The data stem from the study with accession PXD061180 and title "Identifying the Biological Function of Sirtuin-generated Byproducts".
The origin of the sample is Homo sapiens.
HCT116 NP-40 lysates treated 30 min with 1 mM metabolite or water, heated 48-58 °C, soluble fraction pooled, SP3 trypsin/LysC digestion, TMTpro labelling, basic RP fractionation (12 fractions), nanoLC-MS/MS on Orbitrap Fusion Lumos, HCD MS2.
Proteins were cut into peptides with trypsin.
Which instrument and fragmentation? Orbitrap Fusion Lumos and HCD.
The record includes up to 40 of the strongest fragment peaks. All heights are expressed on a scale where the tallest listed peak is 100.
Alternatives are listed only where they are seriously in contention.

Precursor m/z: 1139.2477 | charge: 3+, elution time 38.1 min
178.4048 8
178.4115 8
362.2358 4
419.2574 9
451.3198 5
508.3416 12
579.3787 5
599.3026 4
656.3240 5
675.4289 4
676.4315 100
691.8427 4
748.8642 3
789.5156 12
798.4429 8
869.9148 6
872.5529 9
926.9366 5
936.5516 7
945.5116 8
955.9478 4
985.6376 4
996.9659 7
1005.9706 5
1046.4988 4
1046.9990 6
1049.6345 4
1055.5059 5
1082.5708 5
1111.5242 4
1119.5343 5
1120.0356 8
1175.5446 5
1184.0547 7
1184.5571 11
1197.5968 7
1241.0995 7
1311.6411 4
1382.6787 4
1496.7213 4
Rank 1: [TMTpro]-GGPPGQFHDNANGGQNGTVQEIM[Oxidation]IPAGK[TMTpro] (confidence 0.99)
Elemental formula: C134[13C]14H233N39[15N]4O47S
Calculated mass: 3414.7236 Da
Precursor mass error: -0.7 ppm
Matched intensity: 90%
Species: Homo sapiens
Neutral mass: 3414.721 Da
Stretches of unproven order: P3-Q6, G13-Q15, G17-T18
Peak annotations: y4+ 676.4315 | y2+ 508.3416 | y5+ 789.5156 | b21++ isotope 1184.5571 | y6-CH4SO+ 872.5529 | b2+ 419.2574 | b20++ isotope 1120.0356 | b6+ 798.4429 | b7+ 945.5116 | y6+ 936.5516 | b9+ 1197.5968 | b21++ 1184.0547 | b18-H2O++ 996.9659 | b15++ 869.9148 | b19-NH3++ 1046.9990 | b20++ 1119.5343 | y3+ 579.3787 | b19++ 1055.5059 | b21-NH3++ 1175.5446 | b8+ 1082.5708 | b16++ 926.9366 | y1+ 451.3198 | b10++ 656.3240 | b18++ 1005.9706 | b11+ 1382.6787 | y7-CH4SO+ 985.6376 | b11++ 691.8427 | b10+ 1311.6411 | y7+ 1049.6345 | b12+ 1496.7213 | b1+ 362.2358 | b9++ 599.3026 | b19-H2O++ 1046.4988 | b12++ 748.8642